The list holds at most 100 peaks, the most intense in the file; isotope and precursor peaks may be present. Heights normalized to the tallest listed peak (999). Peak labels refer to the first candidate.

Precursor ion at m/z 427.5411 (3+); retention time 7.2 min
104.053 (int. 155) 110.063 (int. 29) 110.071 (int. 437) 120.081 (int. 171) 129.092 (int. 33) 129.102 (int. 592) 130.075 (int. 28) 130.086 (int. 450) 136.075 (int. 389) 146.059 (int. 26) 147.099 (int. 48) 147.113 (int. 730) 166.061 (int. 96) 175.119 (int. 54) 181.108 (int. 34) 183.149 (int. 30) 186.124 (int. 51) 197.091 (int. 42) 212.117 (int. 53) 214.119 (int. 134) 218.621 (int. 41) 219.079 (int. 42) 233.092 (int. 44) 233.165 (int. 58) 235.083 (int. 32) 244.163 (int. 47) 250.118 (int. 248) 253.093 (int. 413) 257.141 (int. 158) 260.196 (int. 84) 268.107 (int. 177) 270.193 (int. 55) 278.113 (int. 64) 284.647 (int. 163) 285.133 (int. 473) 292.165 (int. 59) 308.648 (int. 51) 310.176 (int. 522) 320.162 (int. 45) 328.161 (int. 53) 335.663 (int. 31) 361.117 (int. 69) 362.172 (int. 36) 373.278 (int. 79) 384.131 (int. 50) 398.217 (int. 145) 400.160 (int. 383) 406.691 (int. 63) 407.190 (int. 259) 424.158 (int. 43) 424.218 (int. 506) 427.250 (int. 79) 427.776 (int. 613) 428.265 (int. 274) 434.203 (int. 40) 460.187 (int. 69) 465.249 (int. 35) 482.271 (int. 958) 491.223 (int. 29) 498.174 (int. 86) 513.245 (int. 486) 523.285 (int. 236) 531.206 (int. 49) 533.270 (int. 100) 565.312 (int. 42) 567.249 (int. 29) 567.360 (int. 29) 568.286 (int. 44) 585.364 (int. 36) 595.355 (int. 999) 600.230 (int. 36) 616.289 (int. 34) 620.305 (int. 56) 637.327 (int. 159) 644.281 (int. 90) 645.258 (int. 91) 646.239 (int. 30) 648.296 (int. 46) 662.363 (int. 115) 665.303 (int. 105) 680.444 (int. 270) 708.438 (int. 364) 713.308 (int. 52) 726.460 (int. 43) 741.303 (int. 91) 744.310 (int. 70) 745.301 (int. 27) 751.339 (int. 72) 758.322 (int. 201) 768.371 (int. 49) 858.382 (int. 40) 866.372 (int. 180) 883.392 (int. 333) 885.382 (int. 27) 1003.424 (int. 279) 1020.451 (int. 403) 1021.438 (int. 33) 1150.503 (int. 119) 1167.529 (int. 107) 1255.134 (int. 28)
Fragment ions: 147.113 [y1]; 310.176 [y2]; 424.218 [y3]; 523.285 [y4]; 637.327 [y5]; 768.371 [y6]; 883.392 [y7]; 1020.451 [y8]; 1167.529 [y9]; 398.217 [b3]; 513.245 [b4]; 644.281 [b5]; 758.322 [b6]; 129.102 [y1-H2O]; 130.086 [y1-NH3]; 292.165 [y2-H2O]; 407.190 [y3-NH3]; 620.305 [y5-NH3]; 751.339 [y6-NH3]; 866.372 [y7-NH3]; 1003.424 [y8-NH3]; 1150.503 [y9-NH3]; 741.303 [b6-NH3]; 233.165 [a2]; 616.289 [a5]; 186.124 [internal NV-CO]; 214.119 [internal NV]; 250.118 [internal NY-CO]; 253.093 [internal HD]; 257.141 [internal FH-CO]; 278.113 [internal NY]; 285.133 [internal FH]; 328.161 [internal NVN]; 361.117 [internal DMN]; 384.131 [internal HDM]; 400.160 [internal FHD]; 460.187 [internal DMNV]; 491.223 [internal NVNY]; 498.174 [internal HDMN]; 104.053 [imm(M)]; 110.071 [imm(H)]; 120.081 [imm(F)]; 136.075 [imm(Y)]
Putative IDs:
1) LFHDMNVNYK (99%)
Molecular formula: C58H85N15O16S
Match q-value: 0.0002

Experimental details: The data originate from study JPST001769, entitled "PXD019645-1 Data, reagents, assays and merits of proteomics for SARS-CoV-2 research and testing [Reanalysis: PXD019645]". For digestion, trypsin was used. The measurements were made on Orbitrap Fusion Lumos.